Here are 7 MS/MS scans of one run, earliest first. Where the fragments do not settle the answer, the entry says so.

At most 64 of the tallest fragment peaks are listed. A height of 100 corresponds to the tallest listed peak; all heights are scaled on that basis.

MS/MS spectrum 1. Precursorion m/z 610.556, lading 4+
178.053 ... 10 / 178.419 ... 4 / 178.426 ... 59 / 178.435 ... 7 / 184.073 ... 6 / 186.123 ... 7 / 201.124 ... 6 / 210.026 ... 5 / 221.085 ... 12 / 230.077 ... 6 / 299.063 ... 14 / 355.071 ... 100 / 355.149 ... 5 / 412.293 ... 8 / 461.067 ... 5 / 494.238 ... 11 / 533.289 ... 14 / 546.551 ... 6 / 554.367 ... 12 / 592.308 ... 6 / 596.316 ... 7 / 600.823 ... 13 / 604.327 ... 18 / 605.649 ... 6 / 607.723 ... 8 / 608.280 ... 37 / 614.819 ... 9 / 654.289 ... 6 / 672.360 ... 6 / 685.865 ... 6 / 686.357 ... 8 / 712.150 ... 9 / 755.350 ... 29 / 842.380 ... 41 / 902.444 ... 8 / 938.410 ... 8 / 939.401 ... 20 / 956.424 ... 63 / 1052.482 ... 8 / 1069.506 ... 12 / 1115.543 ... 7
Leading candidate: AALGKLPQQANDYLNSFNW(+3.99)ER, probability 40%
Annotation:
178.053 ... 10 <none> / 178.419 ... 4 <none> / 178.426 ... 59 <none> / 178.435 ... 7 <none> / 184.073 ... 6 <none> / 186.123 ... 7 <GK internal> / 201.124 ... 6 <none> / 210.026 ... 5 <none> / 221.085 ... 12 <none> / 230.077 ... 6 <ND internal> / 299.063 ... 14 <none> / 355.071 ... 100 <none> / 355.149 ... 5 <none> / 412.293 ... 8 <LGKL internal> / 461.067 ... 5 <none> / 494.238 ... 11 <y3> / 533.289 ... 14 <none> / 546.551 ... 6 <none> / 554.367 ... 12 <b6> / 592.308 ... 6 <none> / 596.316 ... 7 <none> / 600.823 ... 13 <none> / 604.327 ... 18 <b12^2> / 605.649 ... 6 <none> / 607.723 ... 8 <none> / 608.280 ... 37 <y4> / 614.819 ... 9 <none> / 654.289 ... 6 <PQQAND internal> / 672.360 ... 6 <none> / 685.865 ... 6 <b13^2> / 686.357 ... 8 <none> / 712.150 ... 9 <none> / 755.350 ... 29 <y5> / 842.380 ... 41 <y6> / 902.444 ... 8 <none> / 938.410 ... 8 <y7-H2O> / 939.401 ... 20 <y7-NH3> / 956.424 ... 63 <y7> / 1052.482 ... 8 <y8-NH3> / 1069.506 ... 12 <y8> / 1115.543 ... 7 <none>

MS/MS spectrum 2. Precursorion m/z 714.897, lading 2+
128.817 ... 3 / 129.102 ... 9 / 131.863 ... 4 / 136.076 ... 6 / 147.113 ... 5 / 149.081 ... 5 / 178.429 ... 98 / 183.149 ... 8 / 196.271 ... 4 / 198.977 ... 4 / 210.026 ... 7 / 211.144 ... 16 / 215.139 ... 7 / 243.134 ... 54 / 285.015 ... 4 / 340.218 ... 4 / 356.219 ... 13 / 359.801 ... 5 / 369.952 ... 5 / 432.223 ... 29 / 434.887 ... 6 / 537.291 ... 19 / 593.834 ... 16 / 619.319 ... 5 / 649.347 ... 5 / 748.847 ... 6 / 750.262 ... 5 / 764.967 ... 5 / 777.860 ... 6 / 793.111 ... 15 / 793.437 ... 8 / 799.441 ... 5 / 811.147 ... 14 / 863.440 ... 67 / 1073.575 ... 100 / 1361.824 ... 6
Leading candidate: IEIPLPFGGKSS(+27.99)R, probability 20% / IEIPLPFGGKS(+27.99)SR, probability 20%
Positional isomers that this scan does not fully resolve.
Annotation (best match):
128.817 ... 3 <none> / 129.102 ... 9 <none> / 131.863 ... 4 <none> / 136.076 ... 6 <none> / 147.113 ... 5 <none> / 149.081 ... 5 <none> / 178.429 ... 98 <none> / 183.149 ... 8 <IP-CO internal> / 196.271 ... 4 <none> / 198.977 ... 4 <none> / 210.026 ... 7 <none> / 211.144 ... 16 <IP internal> / 215.139 ... 7 <a2> / 243.134 ... 54 <b2> / 285.015 ... 4 <none> / 340.218 ... 4 <none> / 356.219 ... 13 <b3> / 359.801 ... 5 <none> / 369.952 ... 5 <none> / 432.223 ... 29 <y8^2> / 434.887 ... 6 <none> / 537.291 ... 19 <y10^2> / 593.834 ... 16 <y11^2> / 619.319 ... 5 <y6> / 649.347 ... 5 <y12-H2O^2> / 748.847 ... 6 <none> / 750.262 ... 5 <none> / 764.967 ... 5 <none> / 777.860 ... 6 <none> / 793.111 ... 15 <none> / 793.437 ... 8 <none> / 799.441 ... 5 <none> / 811.147 ... 14 <none> / 863.440 ... 67 <y8> / 1073.575 ... 100 <y10> / 1361.824 ... 6 <none>

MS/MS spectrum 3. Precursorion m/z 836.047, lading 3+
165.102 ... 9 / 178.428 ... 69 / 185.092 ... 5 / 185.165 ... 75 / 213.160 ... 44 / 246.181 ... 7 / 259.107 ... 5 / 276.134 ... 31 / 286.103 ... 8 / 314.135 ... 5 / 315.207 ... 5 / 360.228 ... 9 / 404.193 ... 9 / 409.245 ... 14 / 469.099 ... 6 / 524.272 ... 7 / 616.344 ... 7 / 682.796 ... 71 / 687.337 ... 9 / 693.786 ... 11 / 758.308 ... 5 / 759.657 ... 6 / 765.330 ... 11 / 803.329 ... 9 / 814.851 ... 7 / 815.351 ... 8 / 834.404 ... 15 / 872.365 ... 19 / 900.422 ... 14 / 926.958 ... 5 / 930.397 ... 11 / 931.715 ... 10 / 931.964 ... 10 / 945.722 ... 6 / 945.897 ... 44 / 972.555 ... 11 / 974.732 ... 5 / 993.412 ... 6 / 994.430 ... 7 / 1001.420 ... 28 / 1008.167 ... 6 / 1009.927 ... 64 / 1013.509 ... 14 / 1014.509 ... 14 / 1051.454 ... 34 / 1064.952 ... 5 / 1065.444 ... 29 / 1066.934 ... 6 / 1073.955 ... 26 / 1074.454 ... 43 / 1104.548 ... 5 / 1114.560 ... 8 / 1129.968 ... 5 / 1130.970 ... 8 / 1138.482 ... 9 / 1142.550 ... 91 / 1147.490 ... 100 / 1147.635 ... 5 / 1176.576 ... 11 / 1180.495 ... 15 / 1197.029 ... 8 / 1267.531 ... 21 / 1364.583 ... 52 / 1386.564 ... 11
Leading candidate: LVFQQFDLEPSEGC(+57.02)FYDYVK + a sodium ion in place of a proton (+21.982 Da) (site open), probability 90%
Annotation:
165.102 ... 9 <none> / 178.428 ... 69 <none> / 185.092 ... 5 <PS internal> / 185.165 ... 75 <a2> / 213.160 ... 44 <b2> / 246.181 ... 7 <y2> / 259.107 ... 5 <none> / 276.134 ... 31 <FQ internal> / 286.103 ... 8 <none> / 314.135 ... 5 <PSE internal> / 315.207 ... 5 <none> / 360.228 ... 9 <b3> / 404.193 ... 9 <FQQ internal> / 409.245 ... 14 <y3> / 469.099 ... 6 <none> / 524.272 ... 7 <y4> / 616.344 ... 7 <b5> / 682.796 ... 71 <y11^2> / 687.337 ... 9 <y5> / 693.786 ... 11 <none> / 758.308 ... 5 <y12^2> / 759.657 ... 6 <none> / 765.330 ... 11 <y18^3> / 803.329 ... 9 <none> / 814.851 ... 7 <y13^2> / 815.351 ... 8 <y13^2 13C> / 834.404 ... 15 <y6> / 872.365 ... 19 <y14^2> / 900.422 ... 14 <none> / 926.958 ... 5 <none> / 930.397 ... 11 <none> / 931.715 ... 10 <none> / 931.964 ... 10 <none> / 945.722 ... 6 <none> / 945.897 ... 44 <y15^2> / 972.555 ... 11 <none> / 974.732 ... 5 <none> / 993.412 ... 6 <none> / 994.430 ... 7 <y7> / 1001.420 ... 28 <y16-NH3^2> / 1008.167 ... 6 <none> / 1009.927 ... 64 <y16^2> / 1013.509 ... 14 <none> / 1014.509 ... 14 <none> / 1051.454 ... 34 <y8> / 1064.952 ... 5 <y17-H2O^2> / 1065.444 ... 29 <y17-NH3^2> / 1066.934 ... 6 <none> / 1073.955 ... 26 <y17^2> / 1074.454 ... 43 <y17^2 13C> / 1104.548 ... 5 <none> / 1114.560 ... 8 <a9> / 1129.968 ... 5 <none> / 1130.970 ... 8 <none> / 1138.482 ... 9 <y18-H2O^2> / 1142.550 ... 91 <b9> / 1147.490 ... 100 <y18^2> / 1147.635 ... 5 <none> / 1176.576 ... 11 <none> / 1180.495 ... 15 <y9> / 1197.029 ... 8 <y19^2> / 1267.531 ... 21 <y10> / 1364.583 ... 52 <y11> / 1386.564 ... 11 <none>

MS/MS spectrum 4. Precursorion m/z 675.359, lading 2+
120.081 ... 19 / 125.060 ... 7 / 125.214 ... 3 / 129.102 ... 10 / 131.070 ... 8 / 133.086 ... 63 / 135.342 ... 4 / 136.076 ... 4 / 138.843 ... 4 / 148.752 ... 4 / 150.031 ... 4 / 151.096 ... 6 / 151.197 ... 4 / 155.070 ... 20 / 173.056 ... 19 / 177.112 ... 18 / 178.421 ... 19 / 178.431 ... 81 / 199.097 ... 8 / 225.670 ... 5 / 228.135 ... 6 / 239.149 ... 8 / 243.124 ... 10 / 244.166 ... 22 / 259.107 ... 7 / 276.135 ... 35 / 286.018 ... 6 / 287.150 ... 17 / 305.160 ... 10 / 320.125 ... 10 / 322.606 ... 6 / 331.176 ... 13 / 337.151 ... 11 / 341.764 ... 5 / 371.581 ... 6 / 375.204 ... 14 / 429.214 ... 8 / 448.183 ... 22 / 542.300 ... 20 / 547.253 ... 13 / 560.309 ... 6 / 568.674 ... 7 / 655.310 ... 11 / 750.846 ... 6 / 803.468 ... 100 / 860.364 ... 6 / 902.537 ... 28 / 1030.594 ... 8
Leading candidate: (+43.01)-EFQVPTFTIPK, probability 90%
Annotation:
120.081 ... 19 <F immonium> / 125.060 ... 7 <none> / 125.214 ... 3 <none> / 129.102 ... 10 <y1-H2O> / 131.070 ... 8 <none> / 133.086 ... 63 <none> / 135.342 ... 4 <none> / 136.076 ... 4 <none> / 138.843 ... 4 <none> / 148.752 ... 4 <none> / 150.031 ... 4 <none> / 151.096 ... 6 <none> / 151.197 ... 4 <none> / 155.070 ... 20 <none> / 173.056 ... 19 <b1> / 177.112 ... 18 <none> / 178.421 ... 19 <none> / 178.431 ... 81 <none> / 199.097 ... 8 <none> / 225.670 ... 5 <none> / 228.135 ... 6 <none> / 239.149 ... 8 <none> / 243.124 ... 10 <none> / 244.166 ... 22 <y2> / 259.107 ... 7 <none> / 276.135 ... 35 <none> / 286.018 ... 6 <none> / 287.150 ... 17 <none> / 305.160 ... 10 <none> / 320.125 ... 10 <b2> / 322.606 ... 6 <none> / 331.176 ... 13 <none> / 337.151 ... 11 <none> / 341.764 ... 5 <none> / 371.581 ... 6 <none> / 375.204 ... 14 <FQV internal> / 429.214 ... 8 <none> / 448.183 ... 22 <b3> / 542.300 ... 20 <none> / 547.253 ... 13 <b4> / 560.309 ... 6 <PTFTI internal> / 568.674 ... 7 <none> / 655.310 ... 11 <none> / 750.846 ... 6 <none> / 803.468 ... 100 <y7> / 860.364 ... 6 <none> / 902.537 ... 28 <y8> / 1030.594 ... 8 <y9>

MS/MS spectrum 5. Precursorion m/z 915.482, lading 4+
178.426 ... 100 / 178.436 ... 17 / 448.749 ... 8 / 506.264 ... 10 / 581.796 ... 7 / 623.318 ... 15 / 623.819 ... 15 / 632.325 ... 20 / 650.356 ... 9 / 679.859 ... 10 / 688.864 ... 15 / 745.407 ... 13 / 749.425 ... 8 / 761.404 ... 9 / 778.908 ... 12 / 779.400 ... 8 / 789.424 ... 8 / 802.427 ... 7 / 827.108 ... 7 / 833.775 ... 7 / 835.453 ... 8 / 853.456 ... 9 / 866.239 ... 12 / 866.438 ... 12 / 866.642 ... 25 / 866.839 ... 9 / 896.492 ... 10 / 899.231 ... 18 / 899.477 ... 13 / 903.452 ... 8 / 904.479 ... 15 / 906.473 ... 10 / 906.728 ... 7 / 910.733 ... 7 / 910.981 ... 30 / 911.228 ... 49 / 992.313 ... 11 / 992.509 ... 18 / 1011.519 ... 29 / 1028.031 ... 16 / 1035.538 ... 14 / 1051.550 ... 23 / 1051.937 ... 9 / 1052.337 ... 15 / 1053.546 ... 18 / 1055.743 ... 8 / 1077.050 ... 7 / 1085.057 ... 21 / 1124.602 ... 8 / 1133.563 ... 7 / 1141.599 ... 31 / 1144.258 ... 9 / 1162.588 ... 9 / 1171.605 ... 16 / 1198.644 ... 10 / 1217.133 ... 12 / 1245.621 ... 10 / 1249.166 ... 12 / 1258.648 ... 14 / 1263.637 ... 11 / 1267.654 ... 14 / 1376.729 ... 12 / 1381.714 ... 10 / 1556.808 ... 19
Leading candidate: IPSRFSTPEFTILNTFHIPSFTIDFVEM(+15.99)KVK at M+1, probability 90%
Annotation:
178.426 ... 100 <none> / 178.436 ... 17 <none> / 448.749 ... 8 <y7^2> / 506.264 ... 10 <y8^2> / 581.796 ... 7 <b10^2> / 623.318 ... 15 <b11-H2O^2> / 623.819 ... 15 <b11-H2O^2 13C> / 632.325 ... 20 <b11^2> / 650.356 ... 9 <y5> / 679.859 ... 10 <b12-H2O^2> / 688.864 ... 15 <b12^2> / 745.407 ... 13 <b13^2> / 749.425 ... 8 <y6> / 761.404 ... 9 <y19^3> / 778.908 ... 12 <y13^2> / 779.400 ... 8 <none> / 789.424 ... 8 <b7> / 802.427 ... 7 <b14^2> / 827.108 ... 7 <none> / 833.775 ... 7 <none> / 835.453 ... 8 <y14^2> / 853.456 ... 9 <none> / 866.239 ... 12 <none> / 866.438 ... 12 <none> / 866.642 ... 25 <none> / 866.839 ... 9 <none> / 896.492 ... 10 <y7> / 899.231 ... 18 <parent-CH4SO^4> / 899.477 ... 13 <parent-CH4SO^4 13C> / 903.452 ... 8 <none> / 904.479 ... 15 <none> / 906.473 ... 10 <none> / 906.728 ... 7 <none> / 910.733 ... 7 <parent-H2O^4> / 910.981 ... 30 <parent-NH3^4> / 911.228 ... 49 <parent-NH3^4 13C> / 992.313 ... 11 <none> / 992.509 ... 18 <none> / 1011.519 ... 29 <y8> / 1028.031 ... 16 <y17^2> / 1035.538 ... 14 <none> / 1051.550 ... 23 <b18^2> / 1051.937 ... 9 <none> / 1052.337 ... 15 <none> / 1053.546 ... 18 <none> / 1055.743 ... 8 <none> / 1077.050 ... 7 <none> / 1085.057 ... 21 <y18^2> / 1124.602 ... 8 <y9> / 1133.563 ... 7 <none> / 1141.599 ... 31 <y19^2> / 1144.258 ... 9 <none> / 1162.588 ... 9 <b10> / 1171.605 ... 16 <none> / 1198.644 ... 10 <none> / 1217.133 ... 12 <b21^2> / 1245.621 ... 10 <b11-H2O> / 1249.166 ... 12 <none> / 1258.648 ... 14 <b22-H2O^2> / 1263.637 ... 11 <b11> / 1267.654 ... 14 <b22^2> / 1376.729 ... 12 <b12> / 1381.714 ... 10 <b24^2> / 1556.808 ... 19 <y13>

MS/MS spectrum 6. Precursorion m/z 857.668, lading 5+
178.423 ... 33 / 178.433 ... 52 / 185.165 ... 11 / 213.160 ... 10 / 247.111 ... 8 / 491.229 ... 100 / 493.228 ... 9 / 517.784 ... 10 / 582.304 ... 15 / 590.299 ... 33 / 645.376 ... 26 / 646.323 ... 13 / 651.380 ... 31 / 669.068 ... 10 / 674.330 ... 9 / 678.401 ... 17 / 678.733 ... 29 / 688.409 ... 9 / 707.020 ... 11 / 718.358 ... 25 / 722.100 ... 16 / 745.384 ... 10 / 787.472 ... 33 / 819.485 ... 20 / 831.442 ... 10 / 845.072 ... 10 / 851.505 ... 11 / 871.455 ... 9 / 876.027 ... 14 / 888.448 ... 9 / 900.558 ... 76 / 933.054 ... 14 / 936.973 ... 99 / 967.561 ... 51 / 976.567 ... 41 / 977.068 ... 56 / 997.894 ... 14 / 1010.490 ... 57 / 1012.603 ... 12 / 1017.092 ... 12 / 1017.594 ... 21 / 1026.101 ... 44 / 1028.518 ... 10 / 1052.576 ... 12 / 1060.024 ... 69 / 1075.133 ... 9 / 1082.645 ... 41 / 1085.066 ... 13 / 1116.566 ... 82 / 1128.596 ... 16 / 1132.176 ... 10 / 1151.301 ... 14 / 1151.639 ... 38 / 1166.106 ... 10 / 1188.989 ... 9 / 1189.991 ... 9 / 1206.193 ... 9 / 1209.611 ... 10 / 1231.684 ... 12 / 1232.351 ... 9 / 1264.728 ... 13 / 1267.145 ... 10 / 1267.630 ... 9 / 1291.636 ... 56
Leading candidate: VLADKFIIPGLKLNDLNSVLVM(+15.99)PTFHVPFTDLQVPSC(+57.02)K at M+2, probability 90%
Annotation:
178.423 ... 33 <none> / 178.433 ... 52 <none> / 185.165 ... 11 <a2> / 213.160 ... 10 <b2> / 247.111 ... 8 <VM(+15.99) internal> / 491.229 ... 100 <y4> / 493.228 ... 9 <none> / 517.784 ... 10 <none> / 582.304 ... 15 <PTFHV internal> / 590.299 ... 33 <y5> / 645.376 ... 26 <none> / 646.323 ... 13 <y11^2> / 651.380 ... 31 <b18^3> / 669.068 ... 10 <none> / 674.330 ... 9 <none> / 678.401 ... 17 <none> / 678.733 ... 29 <none> / 688.409 ... 9 <none> / 707.020 ... 11 <y18^3> / 718.358 ... 25 <y6> / 722.100 ... 16 <b20^3> / 745.384 ... 10 <none> / 787.472 ... 33 <b7> / 819.485 ... 20 <b15^2> / 831.442 ... 10 <y7> / 845.072 ... 10 <none> / 851.505 ... 11 <none> / 871.455 ... 9 <none> / 876.027 ... 14 <b16^2> / 888.448 ... 9 <y15^2> / 900.558 ... 76 <b8> / 933.054 ... 14 <b17^2> / 936.973 ... 99 <y16^2> / 967.561 ... 51 <b18-H2O^2> / 976.567 ... 41 <b18^2> / 977.068 ... 56 <b18^2 13C> / 997.894 ... 14 <b27^3> / 1010.490 ... 57 <y17^2> / 1012.603 ... 12 <none> / 1017.092 ... 12 <b19-H2O^2> / 1017.594 ... 21 <b19-NH3^2> / 1026.101 ... 44 <b19^2> / 1028.518 ... 10 <none> / 1052.576 ... 12 <none> / 1060.024 ... 69 <y18^2> / 1075.133 ... 9 <none> / 1082.645 ... 41 <b20^2> / 1085.066 ... 13 <none> / 1116.566 ... 82 <y19^2> / 1128.596 ... 16 <none> / 1132.176 ... 10 <b21^2> / 1151.301 ... 14 <b31^3> / 1151.639 ... 38 <b31^3 13C> / 1166.106 ... 10 <y20^2> / 1188.989 ... 9 <b32^3> / 1189.991 ... 9 <none> / 1206.193 ... 9 <none> / 1209.611 ... 10 <y21^2> / 1231.684 ... 12 <b33^3> / 1232.351 ... 9 <none> / 1264.728 ... 13 <none> / 1267.145 ... 10 <none> / 1267.630 ... 9 <none> / 1291.636 ... 56 <y11>

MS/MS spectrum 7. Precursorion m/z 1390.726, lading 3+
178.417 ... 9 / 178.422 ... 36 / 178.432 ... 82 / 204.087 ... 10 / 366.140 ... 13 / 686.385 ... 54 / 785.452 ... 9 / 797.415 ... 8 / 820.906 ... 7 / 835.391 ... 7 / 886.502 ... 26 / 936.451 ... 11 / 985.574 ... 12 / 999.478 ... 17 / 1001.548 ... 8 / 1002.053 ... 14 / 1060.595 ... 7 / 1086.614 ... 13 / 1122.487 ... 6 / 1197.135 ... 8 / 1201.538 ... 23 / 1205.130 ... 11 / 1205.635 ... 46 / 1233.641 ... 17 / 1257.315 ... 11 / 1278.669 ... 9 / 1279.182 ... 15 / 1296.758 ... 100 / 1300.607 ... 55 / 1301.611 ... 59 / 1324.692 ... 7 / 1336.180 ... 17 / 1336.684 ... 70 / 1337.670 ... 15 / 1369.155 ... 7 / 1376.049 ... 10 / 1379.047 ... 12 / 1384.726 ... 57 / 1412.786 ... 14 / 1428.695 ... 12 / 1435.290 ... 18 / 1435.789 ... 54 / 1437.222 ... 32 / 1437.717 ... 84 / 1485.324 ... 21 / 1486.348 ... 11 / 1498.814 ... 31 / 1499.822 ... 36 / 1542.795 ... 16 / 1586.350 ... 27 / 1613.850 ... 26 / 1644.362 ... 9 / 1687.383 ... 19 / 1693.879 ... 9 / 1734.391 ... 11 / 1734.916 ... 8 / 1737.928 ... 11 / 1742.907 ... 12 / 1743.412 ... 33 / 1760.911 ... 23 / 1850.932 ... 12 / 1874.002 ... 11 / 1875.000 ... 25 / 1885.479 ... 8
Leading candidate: VTTVASHTSDSDVPSGVTEVVVKLFDSDPITVTVPVEVSR at M+1, probability 90%
Annotation:
178.417 ... 9 <none> / 178.422 ... 36 <none> / 178.432 ... 82 <none> / 204.087 ... 10 <none> / 366.140 ... 13 <none> / 686.385 ... 54 <y6> / 785.452 ... 9 <y7> / 797.415 ... 8 <b8> / 820.906 ... 7 <b17^2> / 835.391 ... 7 <none> / 886.502 ... 26 <y8> / 936.451 ... 11 <none> / 985.574 ... 12 <y9> / 999.478 ... 17 <b10> / 1001.548 ... 8 <y18^2> / 1002.053 ... 14 <y18^2 13C> / 1060.595 ... 7 <none> / 1086.614 ... 13 <y10> / 1122.487 ... 6 <none> / 1197.135 ... 8 <none> / 1201.538 ... 23 <b12> / 1205.130 ... 11 <b24^2> / 1205.635 ... 46 <b24^2 13C> / 1233.641 ... 17 <none> / 1257.315 ... 11 <none> / 1278.669 ... 9 <b25^2> / 1279.182 ... 15 <none> / 1296.758 ... 100 <y12> / 1300.607 ... 55 <b13> / 1301.611 ... 59 <b13 13C> / 1324.692 ... 7 <none> / 1336.180 ... 17 <b26^2> / 1336.684 ... 70 <b26^2 13C> / 1337.670 ... 15 <none> / 1369.155 ... 7 <none> / 1376.049 ... 10 <none> / 1379.047 ... 12 <none> / 1384.726 ... 57 <parent-NH3^3> / 1412.786 ... 14 <none> / 1428.695 ... 12 <b28-NH3^2> / 1435.290 ... 18 <y27^2> / 1435.789 ... 54 <y27^2 13C> / 1437.222 ... 32 <b28^2> / 1437.717 ... 84 <b28^2 13C> / 1485.324 ... 21 <none> / 1486.348 ... 11 <none> / 1498.814 ... 31 <y14> / 1499.822 ... 36 <y14 13C> / 1542.795 ... 16 <none> / 1586.350 ... 27 <none> / 1613.850 ... 26 <y15> / 1644.362 ... 9 <none> / 1687.383 ... 19 <none> / 1693.879 ... 9 <none> / 1734.391 ... 11 <none> / 1734.916 ... 8 <none> / 1737.928 ... 11 <none> / 1742.907 ... 12 <y16-H2O> / 1743.412 ... 33 <none> / 1760.911 ... 23 <y16> / 1850.932 ... 12 <none> / 1874.002 ... 11 <y17> / 1875.000 ... 25 <y17 13C> / 1885.479 ... 8 <none>

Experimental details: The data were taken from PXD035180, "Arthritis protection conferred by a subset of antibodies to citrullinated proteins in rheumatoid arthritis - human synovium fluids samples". Sample origin: Homo sapiens. Experimental condition: material: synovial fluid, immunoprecipitated; clinical group: rheumatoid arthritis. Digestion enzyme: trypsin. Tandem mass spectra were obtained on Orbitrap Fusion Lumos by means of HCD fragmentation.